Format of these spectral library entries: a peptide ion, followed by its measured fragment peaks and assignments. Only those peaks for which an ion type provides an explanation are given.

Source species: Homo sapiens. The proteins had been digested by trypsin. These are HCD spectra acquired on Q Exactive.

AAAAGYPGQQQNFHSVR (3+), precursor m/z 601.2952
101.07 | 1537 = Imm-Q
110.07 | 1172 = Imm-H
115.09 | 4504 = a2
120.08 | 444 = Imm-F
127.09 | 427 = internal PG-CO
129.07 | 482 = internal AG
136.08 | 4656 = Imm-Y
143.08 | 7583 = b2
155.08 | 1003 = internal PG
172.11 | 349 = y3-H2O++
175.12 | 2372 = y1
186.09 | 220 = internal GQ
200.10 | 1414 = internal AAG
214.12 | 4780 = b3
233.13 | 473 = internal YP-CO
257.12 | 202 = internal QQ
257.16 | 504 = y2-NH3
261.12 | 728 = internal YP
271.14 | 953 = internal AAAG
274.19 | 605 = y2
283.14 | 1959 = internal PGQ
285.15 | 438 = b4
292.13 | 575 = internal AGY
314.18 | 279 = y5-H2O++
318.15 | 553 = internal GYP
342.18 | 396 = b5
361.22 | 2285 = y3
363.17 | 424 = internal AAGY
389.18 | 495 = internal AGYP
411.20 | 767 = internal PGQQ
498.28 | 1719 = y4
508.25 | 199 = y8++
539.25 | 222 = internal PGQQQ
563.27 | 591 = y9-H2O++
563.78 | 818 = y9-NH3++
572.28 | 453 = y9++
640.31 | 528 = y11-H2O++
640.81 | 2644 = y11-NH3++
645.35 | 803 = y5
649.32 | 10000 = y11++
730.85 | 703 = y12++
759.39 | 1616 = y6
870.42 | 369 = y7-NH3
887.45 | 1444 = y7
998.47 | 492 = y8-NH3
1015.50 | 1260 = y8
1143.55 | 449 = y9
1183.56 | 200 = y10-NH3
1200.59 | 1250 = y10
1297.64 | 1433 = y11
P(correct): 99%

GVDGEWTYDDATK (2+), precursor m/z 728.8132
102.05 | 1555 = Imm-E
129.10 | 10000 = a2
130.09 | 1205 = y1-NH3
136.07 | 982 = Imm-Y
145.06 | 197 = internal DG-CO
147.11 | 2125 = y1
155.08 | 307 = internal AT-H2O
157.10 | 2629 = b2
159.08 | 500 = internal GE-CO
159.09 | 2808 = Imm-W
173.06 | 1149 = internal DG
173.09 | 287 = internal AT
187.07 | 1312 = internal GE
215.10 | 266 = internal VD
230.15 | 226 = y2-H2O
237.12 | 249 = internal TY-CO
248.16 | 1733 = y2
265.12 | 296 = internal TY
272.12 | 1406 = b3
284.09 | 286 = internal DGE-H2O
288.13 | 260 = internal WT
301.19 | 253 = y3-H2O
302.10 | 1737 = internal DGE
319.20 | 1906 = y3
329.14 | 239 = b4
403.14 | 308 = internal DDAT
434.22 | 2498 = y4
440.17 | 212 = b5-H2O
531.24 | 274 = y5-H2O
549.25 | 3462 = y5
712.31 | 2476 = y6
813.36 | 3003 = y7
999.44 | 2637 = y8
1185.49 | 409 = y10
1300.52 | 335 = y11
1301.51 | 374 = y11 isotope
P(correct): 99%